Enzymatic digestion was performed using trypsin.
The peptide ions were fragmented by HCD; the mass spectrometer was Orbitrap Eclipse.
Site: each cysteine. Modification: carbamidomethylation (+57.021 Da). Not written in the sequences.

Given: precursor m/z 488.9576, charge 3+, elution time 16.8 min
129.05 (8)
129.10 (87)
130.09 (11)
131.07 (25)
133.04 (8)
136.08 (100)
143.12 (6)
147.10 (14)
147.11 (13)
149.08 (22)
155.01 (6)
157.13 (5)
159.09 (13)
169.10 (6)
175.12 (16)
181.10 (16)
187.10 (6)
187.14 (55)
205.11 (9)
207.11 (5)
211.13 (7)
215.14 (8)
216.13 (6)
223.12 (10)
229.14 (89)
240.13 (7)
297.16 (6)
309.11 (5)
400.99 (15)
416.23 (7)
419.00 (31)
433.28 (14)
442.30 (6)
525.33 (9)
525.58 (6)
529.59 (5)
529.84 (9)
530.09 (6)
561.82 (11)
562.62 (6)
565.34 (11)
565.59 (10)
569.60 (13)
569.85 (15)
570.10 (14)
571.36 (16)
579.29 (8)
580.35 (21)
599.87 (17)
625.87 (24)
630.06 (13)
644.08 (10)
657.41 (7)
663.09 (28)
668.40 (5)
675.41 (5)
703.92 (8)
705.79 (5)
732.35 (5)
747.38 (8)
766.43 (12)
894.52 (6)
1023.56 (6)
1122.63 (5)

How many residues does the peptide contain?
The peptide has 12 residues.

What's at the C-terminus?
The residue is lysine (K).

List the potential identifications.
TLKVEKWFGTKK (very strong, 99%)

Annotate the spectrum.
y1-H2O at 129.10 | y1-NH3 at 130.09 | y1 at 147.11 | Imm-W at 159.09 | a2 at 187.14 | b2 at 215.14 | y4 at 433.28 | b4 at 442.30 | y9++ at 561.82 | y5 at 580.35 | y10++ at 625.87 | y6 at 766.43 | y7 at 894.52 | y8 at 1023.56 | y9 at 1122.63

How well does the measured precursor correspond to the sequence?
m/z calculated: 488.9573. Resulting error: +0.6 ppm.